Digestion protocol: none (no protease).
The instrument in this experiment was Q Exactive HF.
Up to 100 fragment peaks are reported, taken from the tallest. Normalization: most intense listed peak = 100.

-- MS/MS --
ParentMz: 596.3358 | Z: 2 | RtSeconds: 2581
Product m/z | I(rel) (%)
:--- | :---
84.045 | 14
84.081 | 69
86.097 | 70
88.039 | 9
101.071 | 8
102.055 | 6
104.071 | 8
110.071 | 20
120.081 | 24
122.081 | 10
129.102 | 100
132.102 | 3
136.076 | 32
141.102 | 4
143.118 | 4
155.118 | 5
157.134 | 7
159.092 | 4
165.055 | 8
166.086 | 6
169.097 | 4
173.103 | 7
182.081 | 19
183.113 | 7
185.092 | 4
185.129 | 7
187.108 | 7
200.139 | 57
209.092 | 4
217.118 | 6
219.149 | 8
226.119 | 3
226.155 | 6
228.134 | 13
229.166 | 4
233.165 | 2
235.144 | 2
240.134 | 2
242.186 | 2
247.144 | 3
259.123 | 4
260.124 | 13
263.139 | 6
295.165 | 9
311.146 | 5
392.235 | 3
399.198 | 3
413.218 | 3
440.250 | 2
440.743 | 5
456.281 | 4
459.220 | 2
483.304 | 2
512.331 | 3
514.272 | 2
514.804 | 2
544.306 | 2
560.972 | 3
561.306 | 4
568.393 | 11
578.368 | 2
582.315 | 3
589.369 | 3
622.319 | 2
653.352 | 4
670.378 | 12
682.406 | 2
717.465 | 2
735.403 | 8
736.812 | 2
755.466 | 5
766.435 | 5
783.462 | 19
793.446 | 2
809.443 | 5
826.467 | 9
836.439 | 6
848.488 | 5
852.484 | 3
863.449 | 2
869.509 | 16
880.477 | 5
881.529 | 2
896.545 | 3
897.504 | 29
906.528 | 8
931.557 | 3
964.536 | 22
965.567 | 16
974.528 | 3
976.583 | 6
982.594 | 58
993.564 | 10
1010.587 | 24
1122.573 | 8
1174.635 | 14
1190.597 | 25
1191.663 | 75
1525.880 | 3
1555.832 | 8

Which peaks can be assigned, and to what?
| m/z | ion |
|---|---|
| 84.045 | Q-NH3 immonium |
| 84.081 | K-NH3 immonium |
| 86.097 | L/I immonium |
| 101.071 | Q immonium |
| 136.076 | Y immonium |
| 159.092 | W immonium |
| 182.081 | y1 |
| 200.139 | a2 |
| 228.134 | b2 |
| 295.165 | y2 |
| 440.250 | b7-H2O++ |
| 440.743 | b7-NH3++ |
| 512.331 | b4 |
| 809.443 | b6-NH3 |
| 826.467 | b6 |
| 836.439 | y6 |
| 869.509 | a7 |
| 880.477 | b7-NH3 |
| 897.504 | b7 |
| 964.536 | y7 |
| 982.594 | a8 |
| 993.564 | b8-NH3 |
| 1010.587 | b8 |
| 1191.663 | p |

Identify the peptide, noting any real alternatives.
{"NIKRWQAIY": "99%"}

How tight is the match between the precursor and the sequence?
The calculated m/z is 596.3353, so the error is +0.9 ppm.